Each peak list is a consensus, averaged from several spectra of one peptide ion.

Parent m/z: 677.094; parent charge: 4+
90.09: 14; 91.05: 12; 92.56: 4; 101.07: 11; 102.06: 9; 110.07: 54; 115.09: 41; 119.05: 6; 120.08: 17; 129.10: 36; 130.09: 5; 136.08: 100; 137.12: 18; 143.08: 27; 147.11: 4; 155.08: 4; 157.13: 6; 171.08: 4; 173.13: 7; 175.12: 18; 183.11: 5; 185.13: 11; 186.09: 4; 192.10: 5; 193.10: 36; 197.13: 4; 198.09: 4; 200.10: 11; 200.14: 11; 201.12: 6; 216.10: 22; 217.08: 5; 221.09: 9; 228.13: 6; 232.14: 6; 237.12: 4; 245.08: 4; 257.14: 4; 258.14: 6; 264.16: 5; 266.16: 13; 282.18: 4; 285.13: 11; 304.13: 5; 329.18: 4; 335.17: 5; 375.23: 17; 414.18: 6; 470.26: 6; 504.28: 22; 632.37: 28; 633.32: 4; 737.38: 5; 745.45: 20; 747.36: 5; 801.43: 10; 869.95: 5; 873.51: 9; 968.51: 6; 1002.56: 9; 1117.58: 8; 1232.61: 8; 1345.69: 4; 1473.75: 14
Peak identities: y1 (175.12); y3 (375.23); y4 (504.28); y5 (632.37); y6 (745.45); y7 (873.51); y8 (1002.56); y9 (1117.58); y11 (1345.69); y14 2+ (801.43); y15 2+ (869.95); b2 (143.08); b3 (200.10); b11 (1232.61); b14 (1473.75); b14 2+ (737.38); a2 (115.09); AL-CO internal (157.13); SI-CO internal (173.13); SI-H2O internal (183.11); AL internal (185.13); GY-CO internal (193.10); TN-H2O internal (198.09); NI-CO internal (200.14); SI internal (201.12); TN internal (216.10); ES internal (217.08); GY internal (221.09); NI internal (228.13); DE internal (245.08); FH-CO internal (257.14); KE internal (258.14); HK internal (266.16); FH internal (285.13); TNI internal (329.18); EFH internal (414.18); imm. Q (101.07); imm. E (102.06); imm. H (110.07); imm. F (120.08); imm. Y (136.08)
Top candidate: AAGYTNIEFHKGALDDEQLKESIR, 0.99
Modifications: none
Bonds covered: 15 of 23
Residues the ladder does not order: Y4-F9, G12-A13, S22-I23

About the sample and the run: The sample was obtained from Escherichia coli. Fragmentation: HCD.